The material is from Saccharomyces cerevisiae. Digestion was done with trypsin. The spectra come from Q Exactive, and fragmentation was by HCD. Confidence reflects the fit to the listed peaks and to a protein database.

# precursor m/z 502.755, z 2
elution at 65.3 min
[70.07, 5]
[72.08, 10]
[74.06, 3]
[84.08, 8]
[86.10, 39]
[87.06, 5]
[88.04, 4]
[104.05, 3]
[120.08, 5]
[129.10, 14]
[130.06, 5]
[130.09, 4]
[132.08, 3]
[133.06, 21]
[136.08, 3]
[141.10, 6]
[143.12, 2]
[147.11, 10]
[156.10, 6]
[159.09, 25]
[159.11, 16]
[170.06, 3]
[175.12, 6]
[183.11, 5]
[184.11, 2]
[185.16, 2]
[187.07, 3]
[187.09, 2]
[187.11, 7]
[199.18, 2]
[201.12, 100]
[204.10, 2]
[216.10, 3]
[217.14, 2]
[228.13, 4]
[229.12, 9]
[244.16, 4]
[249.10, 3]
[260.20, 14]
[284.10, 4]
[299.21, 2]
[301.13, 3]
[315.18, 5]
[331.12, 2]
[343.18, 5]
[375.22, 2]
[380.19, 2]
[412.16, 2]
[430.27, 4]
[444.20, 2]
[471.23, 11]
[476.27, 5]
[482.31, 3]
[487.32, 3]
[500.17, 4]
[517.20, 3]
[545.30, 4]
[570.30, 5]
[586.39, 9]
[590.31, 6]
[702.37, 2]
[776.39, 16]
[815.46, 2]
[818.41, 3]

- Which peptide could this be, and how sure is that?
  DIWNTDLK
Chance of being right: 99%

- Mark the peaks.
  147.11 y1, 260.20 y2, 375.22 y3, 476.27 y4, 590.31 y5, 776.39 y6, 229.12 b2, 129.10 y1-H2O, 130.09 y1-NH3, 380.19 y6-NH3++, 88.04 a1, 201.12 a2, 216.10 internal-NT, 301.13 internal-WN, 331.12 internal-NTD, 517.20 internal-WNTD, 74.06 imm(T), 84.08 imm(K-NH3), 86.10 imm(L/I), 87.06 imm(N), 159.09 imm(W)

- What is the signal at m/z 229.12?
  The signal at m/z 229.12 corresponds to b2, namely the first 2 residues (DI), charge 1+.

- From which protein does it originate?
  DNA topoisomerase 2 (TOP2, P06786), residues 1153 to 1160.